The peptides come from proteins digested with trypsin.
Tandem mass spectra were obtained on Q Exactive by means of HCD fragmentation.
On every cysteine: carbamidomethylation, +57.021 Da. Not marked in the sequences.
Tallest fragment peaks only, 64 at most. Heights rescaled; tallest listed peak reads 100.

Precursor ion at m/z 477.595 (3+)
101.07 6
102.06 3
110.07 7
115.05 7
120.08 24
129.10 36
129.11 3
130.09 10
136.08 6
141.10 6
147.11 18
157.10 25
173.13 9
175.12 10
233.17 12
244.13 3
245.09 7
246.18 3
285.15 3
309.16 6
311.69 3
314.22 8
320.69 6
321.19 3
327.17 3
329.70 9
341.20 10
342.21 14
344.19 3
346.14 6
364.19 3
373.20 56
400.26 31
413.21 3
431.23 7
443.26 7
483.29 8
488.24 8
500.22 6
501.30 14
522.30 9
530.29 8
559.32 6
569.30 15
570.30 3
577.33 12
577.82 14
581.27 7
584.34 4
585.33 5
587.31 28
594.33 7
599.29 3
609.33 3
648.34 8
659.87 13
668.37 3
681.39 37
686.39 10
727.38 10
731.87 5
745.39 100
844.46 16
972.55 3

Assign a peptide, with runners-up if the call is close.
  VGSTK[+114.0429]VPM[+15.9949]TPGVK [99%]

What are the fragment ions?
* 745.39 = y7
* 373.20 = y7^2+
* 681.39 = y7-CH4SO
* 129.10 = a2
* 400.26 = y4
* 587.31 = b5
* 157.10 = b2
* 147.11 = y1
* 844.46 = y8
* 569.30 = b5-H2O
* 501.30 = y5
* 342.21 = K[+114.0429]V internal
* 341.20 = y7-CH4SO^2+
* 130.09 = y1-NH3
* 686.39 = b6
* 727.38 = y7-H2O
* 483.29 = y5-H2O
* 530.29 = STK[+114.0429]V internal
* 648.34 = y6
* 488.24 = GSTK[+114.0429] internal
* 314.22 = K[+114.0429]V-CO internal
* 245.09 = PM[+15.9949] internal
* 431.23 = STK[+114.0429] internal
* 594.33 = y10^2+
* 443.26 = TK[+114.0429]V internal
* 559.32 = a5
* 346.14 = PM[+15.9949]T internal
* 500.22 = PM[+15.9949]TPG internal
* 584.34 = y6-CH4SO
* 244.13 = b3
* 364.19 = y7-H2O^2+
* 599.29 = PM[+15.9949]TPGV internal
* 246.18 = y2
* 413.21 = STK[+114.0429]-H2O internal
* 344.19 = TK[+114.0429] internal
* 668.37 = b6-H2O
* 285.15 = b5-H2O^2+
* 327.17 = b4-H2O

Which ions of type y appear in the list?
y1, y2, y4, y5, y6, y7, y8 and y10.

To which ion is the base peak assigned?
The peak at m/z 745.39 is y7: the last 7 residues (PMTPGVK), charge 1+.

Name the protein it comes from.
Sarcoplasmic/endoplasmic reticulum calcium ATPase 2 (Atp2a2, O55143), residues 529 to 541.

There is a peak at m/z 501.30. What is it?
m/z 501.30 = y5; the last 5 residues (TPGVK), charge 1+.